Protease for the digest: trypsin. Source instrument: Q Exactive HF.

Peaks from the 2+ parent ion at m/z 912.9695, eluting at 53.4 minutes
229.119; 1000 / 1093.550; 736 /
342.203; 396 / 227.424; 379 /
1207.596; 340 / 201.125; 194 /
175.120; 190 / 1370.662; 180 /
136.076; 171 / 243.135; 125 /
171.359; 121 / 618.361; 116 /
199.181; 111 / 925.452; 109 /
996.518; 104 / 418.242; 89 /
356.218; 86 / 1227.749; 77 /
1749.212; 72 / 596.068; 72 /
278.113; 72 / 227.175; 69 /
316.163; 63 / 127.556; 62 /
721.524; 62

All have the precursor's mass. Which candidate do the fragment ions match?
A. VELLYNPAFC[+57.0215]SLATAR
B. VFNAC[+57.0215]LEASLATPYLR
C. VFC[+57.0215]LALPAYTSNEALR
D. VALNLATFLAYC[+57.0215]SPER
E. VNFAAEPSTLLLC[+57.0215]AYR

Option A. Looking at matched b and y ions, we get 9 for A, 1 for B, 1 for C, 1 for D and 1 for E.

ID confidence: 99%
Fragment annotation: 136.076 = imm(Y) | 175.120 = y1+ | 199.181 = internal LL-CO | 201.125 = a2+ | 227.175 = internal LL | 229.119 = b2+ | 243.135 = internal EL | 278.113 = internal YN | 342.203 = b3+ | 356.218 = internal ELL | 418.242 = y4+ | 618.361 = b5+ | 925.452 = y8+ | 1093.550 = y10+ | 1207.596 = b10+ | 1370.662 = y12+